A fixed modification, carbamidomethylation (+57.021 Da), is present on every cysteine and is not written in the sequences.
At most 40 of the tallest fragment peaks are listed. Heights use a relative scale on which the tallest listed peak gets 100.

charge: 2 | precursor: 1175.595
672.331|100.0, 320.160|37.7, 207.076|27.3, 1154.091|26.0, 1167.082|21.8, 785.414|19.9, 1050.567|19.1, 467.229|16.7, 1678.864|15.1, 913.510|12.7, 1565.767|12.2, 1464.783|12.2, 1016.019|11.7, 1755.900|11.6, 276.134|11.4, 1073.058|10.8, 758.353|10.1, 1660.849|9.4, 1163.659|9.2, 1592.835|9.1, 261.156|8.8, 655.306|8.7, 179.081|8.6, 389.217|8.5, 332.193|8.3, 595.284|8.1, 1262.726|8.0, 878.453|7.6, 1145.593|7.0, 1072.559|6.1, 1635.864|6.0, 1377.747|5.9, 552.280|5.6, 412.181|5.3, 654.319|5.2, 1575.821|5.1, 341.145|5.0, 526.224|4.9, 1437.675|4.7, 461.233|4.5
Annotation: y2 +NK (261.156), y3 +A (332.193), y4 +E (461.233), y6 +PN (672.331), y7 +I (785.414), y8 +K (913.510), y9 +H (1050.567), y10 +I (1163.659), y11 +V (1262.726), y12 +D (1377.747), y13 +S (1464.783), y14 +Q (1592.835), y15 +Y (1755.900), y15++ (878.453), y17++ +FQ (1016.019), y18++ +I (1072.559), b1 +[+43.0058]-Y (207.076), b2 +I (320.160), b3 +F (467.229), b4 +Q (595.284), b5 +Y (758.353), b11 (1437.675), b12 +K (1565.767), b13 +I (1678.864), y6-H2O (654.319), y6-NH3 (655.306), y14-NH3 (1575.821), b13-H2O (1660.849), a1 (179.081), precursor-NH3++ (1167.082), internal-FQ (276.134), internal-PNE (341.145), internal-IFQ (389.217), internal-PNEA (412.181), internal-PNEAN (526.224), internal-IFQY (552.280), y18++ isotope (1073.058)
Best candidate: [+43.0058]-YIFQYQSDVIHKIPNEANK (prob. 0.90)
PTMs: carbamylation on the N-terminus; Elemental formula: C107H160N28O32; Monoisotopic mass: 2349.1753 Da; Cleavages seen: 16 of 18; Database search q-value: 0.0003; Protein match: Vitellogenin (NEMVEDRAFT_v1g205229, A7S177); Residues: 22-40; Measured neutral mass: 2349.175 Da

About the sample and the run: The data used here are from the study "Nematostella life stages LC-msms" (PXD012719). Sample species: Nematostella vectensis. The sample was digested using trypsin. Instrument = Q Exactive; fragmentation = HCD.